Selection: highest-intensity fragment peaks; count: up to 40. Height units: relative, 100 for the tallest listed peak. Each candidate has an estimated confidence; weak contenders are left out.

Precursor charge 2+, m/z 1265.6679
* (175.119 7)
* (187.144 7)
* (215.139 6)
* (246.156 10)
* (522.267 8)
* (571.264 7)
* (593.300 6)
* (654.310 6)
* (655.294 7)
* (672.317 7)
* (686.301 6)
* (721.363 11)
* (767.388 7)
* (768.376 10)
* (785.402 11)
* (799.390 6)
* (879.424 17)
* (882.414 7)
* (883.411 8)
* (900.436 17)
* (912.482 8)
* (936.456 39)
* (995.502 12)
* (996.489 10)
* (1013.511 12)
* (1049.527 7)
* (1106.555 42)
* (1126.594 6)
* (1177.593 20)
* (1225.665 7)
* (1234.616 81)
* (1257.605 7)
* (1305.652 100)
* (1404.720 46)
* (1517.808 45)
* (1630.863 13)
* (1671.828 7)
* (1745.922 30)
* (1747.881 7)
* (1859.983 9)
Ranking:
1. TIVEDNIDILVAGAGLGGTGAAFEAR | 0.99
Molecular formula: C110H180N30O38
Precursor error: +5.4 ppm
Matched intensity: 90%
Identified fragments:
175.119,y1
187.144,a2
215.139,b2
246.156,y2
522.267,y4
593.300,y5
654.310,b6-H2O
655.294,b6-NH3
672.317,b6
721.363,y7
767.388,b7-H2O
768.376,b7-NH3
785.402,b7
879.424,y9
882.414,b8-H2O
883.411,b8-NH3
900.436,b8
936.456,y10
995.502,b9-H2O
996.489,b9-NH3
1013.511,b9
1049.527,y11
1106.555,y12
1126.594,b10
1177.593,y13
1225.665,b11
1234.616,y14
1305.652,y15
1404.720,y16
1517.808,y17
1745.922,y19

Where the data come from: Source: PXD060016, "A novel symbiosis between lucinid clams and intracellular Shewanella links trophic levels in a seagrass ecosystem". Conditions of this sample: organism: Loripes orbiculatus with symbionts (Candidatus Thiodiazotropha taylori, Shewanella sp.); material: gill tissue; setting: intertidal seagrass sediment. The digesting enzyme was trypsin. Mass spectrometer: Q Exactive HF. Fragmentation method: HCD.